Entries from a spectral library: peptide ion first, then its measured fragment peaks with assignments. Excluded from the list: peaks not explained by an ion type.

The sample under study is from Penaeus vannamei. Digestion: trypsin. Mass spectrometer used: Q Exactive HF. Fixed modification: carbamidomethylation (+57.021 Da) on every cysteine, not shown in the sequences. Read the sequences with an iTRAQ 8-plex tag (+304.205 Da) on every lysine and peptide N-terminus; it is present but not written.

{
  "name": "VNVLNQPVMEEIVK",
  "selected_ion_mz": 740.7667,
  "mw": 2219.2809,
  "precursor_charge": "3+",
  "peakList": [[451.315,100,"y1"],[550.385,46,"y2"],[972.576,45,"b6"],[617.390,39,"b3"],[404.277,37,"b1"],[730.476,24,"b4"],[518.320,23,"b2"],[844.521,17,"b5"]]
}
Posterior probability: 99%

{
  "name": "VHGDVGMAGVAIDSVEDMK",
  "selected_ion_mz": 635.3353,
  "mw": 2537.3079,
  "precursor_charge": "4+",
  "peakList": [[564.790,100,"b9^2"],[451.315,40,"y1"],[614.325,30,"b10^2"],[435.241,25,"b6^2"],[649.843,23,"b11^2"],[536.281,22,"b8^2"],[404.277,20,"b1"],[826.423,19,"y4"],[500.760,18,"b7^2"],[582.356,15,"y2"],[697.381,14,"y3"],[104.053,10,"imm M"],[1128.566,10,"b9"],[110.072,9,"imm H"],[229.118,8,"internal-ID"],[185.128,6,"internal-AI"],[102.055,6,"imm E"]]
}
Posterior probability: 99%